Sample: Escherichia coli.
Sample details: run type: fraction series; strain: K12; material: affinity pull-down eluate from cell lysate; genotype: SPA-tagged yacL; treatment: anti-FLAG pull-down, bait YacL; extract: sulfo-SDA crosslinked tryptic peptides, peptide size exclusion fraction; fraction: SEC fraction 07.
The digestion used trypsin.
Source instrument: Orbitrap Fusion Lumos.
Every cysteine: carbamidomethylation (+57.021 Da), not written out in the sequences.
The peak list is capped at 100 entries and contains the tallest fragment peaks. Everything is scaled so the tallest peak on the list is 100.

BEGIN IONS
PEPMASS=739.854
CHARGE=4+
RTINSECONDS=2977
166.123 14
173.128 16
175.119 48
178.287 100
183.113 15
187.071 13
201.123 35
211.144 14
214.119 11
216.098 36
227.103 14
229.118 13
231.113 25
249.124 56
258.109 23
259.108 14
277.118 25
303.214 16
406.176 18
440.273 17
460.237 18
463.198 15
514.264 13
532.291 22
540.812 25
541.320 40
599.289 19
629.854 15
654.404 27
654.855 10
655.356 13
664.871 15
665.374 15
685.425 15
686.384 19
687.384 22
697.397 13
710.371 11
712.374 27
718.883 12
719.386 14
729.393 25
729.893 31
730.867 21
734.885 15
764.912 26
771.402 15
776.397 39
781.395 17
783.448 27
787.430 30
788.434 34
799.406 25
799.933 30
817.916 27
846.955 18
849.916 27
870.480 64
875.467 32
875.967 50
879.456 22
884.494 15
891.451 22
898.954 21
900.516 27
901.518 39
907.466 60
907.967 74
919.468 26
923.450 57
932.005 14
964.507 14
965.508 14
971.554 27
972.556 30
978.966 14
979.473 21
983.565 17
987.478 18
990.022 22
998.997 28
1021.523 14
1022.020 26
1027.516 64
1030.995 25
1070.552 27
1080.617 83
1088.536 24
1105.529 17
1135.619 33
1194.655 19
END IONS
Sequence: EFFGSSQLSQFM(ox)DQNNPLSEITHKR
Reliability: almost certain
Elemental formula: C128H194N36O43S; Calculated monoisotopic mass: 2955.3821 Da; Bond coverage: 18 of 24; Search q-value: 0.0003; Taxon: Escherichia coli; Precursor neutral mass: 2955.387 Da; Residues the ladder does not order: E1-F2, F3-L8
Matched peaks: y1 = 175.119; y2 = 303.214; y3 = 440.273; y4 = 541.320; y5 = 654.404; y6 = 783.448; y7 = 870.480; y8 = 983.565; y9 = 1080.617; y9^2+ = 540.812; y10 = 1194.655; y11^2+ = 654.855; y12^2+ = 718.883; y13^2+ = 776.397; y14^2+ = 849.916; y15^2+ = 923.450; y16^2+ = 987.478; y17^2+ = 1030.995; b2 = 277.118; y12-NH3^2+ = 710.371; y14-CH4SO^2+ = 817.916; y15-CH4SO^2+ = 891.451; y16-NH3^2+ = 978.966; y17-CH4SO^2+ = 998.997; b2-H2O = 259.108; b3-H2O = 406.176; b4-H2O = 463.198; a2 = 249.124; y11^2+ iso1 = 655.356; y12^2+ iso1 = 719.386; y16-NH3^2+ iso1 = 979.473